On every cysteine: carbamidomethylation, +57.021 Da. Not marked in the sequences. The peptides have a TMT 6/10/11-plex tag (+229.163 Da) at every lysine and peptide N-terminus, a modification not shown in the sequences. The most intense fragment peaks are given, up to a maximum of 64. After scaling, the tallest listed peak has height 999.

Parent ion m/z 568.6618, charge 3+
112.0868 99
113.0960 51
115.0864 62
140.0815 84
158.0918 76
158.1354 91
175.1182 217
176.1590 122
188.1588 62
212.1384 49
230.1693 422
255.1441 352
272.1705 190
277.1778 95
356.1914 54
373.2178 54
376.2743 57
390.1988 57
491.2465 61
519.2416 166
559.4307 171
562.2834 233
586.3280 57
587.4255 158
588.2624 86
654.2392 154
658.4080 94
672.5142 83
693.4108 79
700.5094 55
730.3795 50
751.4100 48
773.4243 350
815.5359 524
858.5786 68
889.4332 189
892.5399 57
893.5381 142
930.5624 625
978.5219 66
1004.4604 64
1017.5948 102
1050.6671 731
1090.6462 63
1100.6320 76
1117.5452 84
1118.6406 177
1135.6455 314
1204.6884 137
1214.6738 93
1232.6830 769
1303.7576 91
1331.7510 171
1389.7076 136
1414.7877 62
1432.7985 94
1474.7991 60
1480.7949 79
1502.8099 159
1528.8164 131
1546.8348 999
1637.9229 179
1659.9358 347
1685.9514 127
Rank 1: KLDDSTNVTPR, probability 99%
Mods: only the fixed ones; Elemental formula: C67[13C]8H128N18[15N]2O24; Intensity explained: 48%; Cleavages seen: 10 of 10; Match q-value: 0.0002; From protein: Integrin beta (NEMVEDRAFT_v1g123281, A7SM23); Location: 60-70; Organism: Nematostella vectensis; Observed mass: 1702.964 Da
Assignments: immonium R-NH3 = 112.0868, y1-NH3 = 158.0918, y1 = 175.1182, tag ion = 230.1693, y2-NH3 = 255.1441, y2 = 272.1705, y3-NH3 = 356.1914, y3 = 373.2178, a1 = 559.4307, y5 = 586.3280, b1 = 587.4255, a2 = 672.5142, b2 = 700.5094, b3 = 815.5359, y8 = 889.4332, b4 = 930.5624, y9 = 1004.4604, b5 = 1017.5948, a6 = 1090.6462, b6-H2O = 1100.6320, y10 = 1117.5452, b6 = 1118.6406, a7 = 1204.6884, b7-H2O = 1214.6738, b7 = 1232.6830, a8 = 1303.7576, b8 = 1331.7510, b9-H2O = 1414.7877, b9 = 1432.7985

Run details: Derived from Nematostella vectensis. Recorded for this sample: material: decellularized mesoglea (extracellular matrix). Proteolysis was carried out with trypsin. Mass spectrometer used: Q Exactive.